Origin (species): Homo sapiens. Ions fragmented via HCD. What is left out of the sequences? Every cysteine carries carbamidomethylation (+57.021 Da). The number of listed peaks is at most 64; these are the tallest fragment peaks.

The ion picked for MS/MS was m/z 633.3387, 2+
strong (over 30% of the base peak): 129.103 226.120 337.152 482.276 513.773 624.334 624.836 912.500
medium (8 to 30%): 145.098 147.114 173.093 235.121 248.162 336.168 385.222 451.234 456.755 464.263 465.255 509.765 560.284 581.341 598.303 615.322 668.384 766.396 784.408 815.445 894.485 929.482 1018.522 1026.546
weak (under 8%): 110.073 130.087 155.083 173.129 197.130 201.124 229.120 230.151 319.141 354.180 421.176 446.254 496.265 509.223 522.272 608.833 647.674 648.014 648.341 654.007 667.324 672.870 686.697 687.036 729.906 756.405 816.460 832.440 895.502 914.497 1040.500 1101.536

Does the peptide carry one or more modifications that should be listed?
Yes, the peptide bears cyclisation to pyroglutamate on the N-terminus.

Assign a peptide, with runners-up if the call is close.
#1 (-17.03)-QNKPFSVPHTK (99%)

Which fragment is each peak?
y1	147.114
y2	248.162
y3	385.222
y4	482.276
y5	581.341
y6	668.384
y7	815.445
y8	912.500
y8^2	456.755
b3	354.180
b4	451.234
b5	598.303
b7	784.408
b9	1018.522
b9^2	509.765
b10^2	560.284
y1-H2O	129.103
y1-NH3	130.087
y2-H2O	230.151
y4-H2O	464.263
y4-NH3	465.255
y8-H2O	894.485
b3-H2O	336.168
b3-NH3	337.152
b6-H2O	667.324
b7-H2O	766.396
a7	756.405
precursor-H2O^2	624.334
int. VP	197.130
int. PH	235.121
immonium H	110.073
precursor-H2O^2 iso1	624.836

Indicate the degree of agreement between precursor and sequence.
The error is +5.1 ppm relative to the theoretical m/z of 633.3355.

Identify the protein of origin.
Transcriptional adapter 3 (TADA3, O75528), residues 302 to 312.